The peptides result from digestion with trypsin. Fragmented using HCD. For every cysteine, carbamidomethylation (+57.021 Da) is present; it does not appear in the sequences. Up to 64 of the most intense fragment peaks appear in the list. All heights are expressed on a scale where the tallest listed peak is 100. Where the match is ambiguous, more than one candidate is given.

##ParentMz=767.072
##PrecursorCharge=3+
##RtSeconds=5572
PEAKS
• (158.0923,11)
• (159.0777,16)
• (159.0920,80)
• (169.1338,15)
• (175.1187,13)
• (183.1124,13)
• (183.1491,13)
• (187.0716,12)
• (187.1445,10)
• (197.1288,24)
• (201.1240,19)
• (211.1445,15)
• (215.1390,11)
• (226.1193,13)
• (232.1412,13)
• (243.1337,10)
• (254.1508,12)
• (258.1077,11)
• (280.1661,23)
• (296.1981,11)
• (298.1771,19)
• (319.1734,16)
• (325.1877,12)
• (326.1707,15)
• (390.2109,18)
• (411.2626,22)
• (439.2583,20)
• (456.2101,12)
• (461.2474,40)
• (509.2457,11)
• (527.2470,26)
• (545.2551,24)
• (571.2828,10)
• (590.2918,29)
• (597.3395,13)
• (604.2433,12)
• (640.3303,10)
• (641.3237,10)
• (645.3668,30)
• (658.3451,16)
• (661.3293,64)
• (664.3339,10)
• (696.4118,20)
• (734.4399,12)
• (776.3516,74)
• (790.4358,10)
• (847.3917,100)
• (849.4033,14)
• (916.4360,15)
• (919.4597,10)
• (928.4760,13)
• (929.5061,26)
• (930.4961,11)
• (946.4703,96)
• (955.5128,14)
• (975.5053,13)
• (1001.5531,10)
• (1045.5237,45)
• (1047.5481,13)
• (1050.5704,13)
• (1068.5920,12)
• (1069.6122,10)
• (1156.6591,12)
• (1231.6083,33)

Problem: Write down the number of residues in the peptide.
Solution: It contains 23 residues.

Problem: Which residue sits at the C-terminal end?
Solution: It is arginine (R).

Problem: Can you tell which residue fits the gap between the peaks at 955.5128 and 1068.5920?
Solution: Spacing 113.0792 -> leucine or isoleucine (L/I), residue mass 113.0841.

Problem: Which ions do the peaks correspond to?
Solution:
175.12: y1
232.14: y2
319.17: y3
390.21: y4
461.25: y5
590.29: y6
661.33: y7
776.35: y8
847.39: y9
946.47: y10
1045.52: y11
1231.61: y12
159.08: b2
545.26: b6
658.35: b7
955.51: b10
1068.59: b11
158.09: y1-NH3
664.33: y13-NH3++
527.25: b6-H2O
640.33: b7-H2O
169.13: PV-CO internal
183.11: SI-H2O internal
183.15: LP-CO internal
187.07: AD internal
187.14: TL-CO internal
197.13: PV internal
201.12: SI internal
211.14: LP internal
215.14: TL internal
258.11: ADA internal
280.17: PVT-H2O internal
298.18: PVT internal
411.26: SILP internal
597.34: PVTLW internal
696.41: PVTLWV internal
159.09: W immonium

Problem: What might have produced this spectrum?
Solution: ASADSILPVTLWVVADAEAASGR (99%)

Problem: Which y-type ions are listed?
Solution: y1, y2, y3, y4, y5, y6, y7, y8, y9, y10, y11 and y12.

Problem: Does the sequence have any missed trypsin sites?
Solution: No missed sites.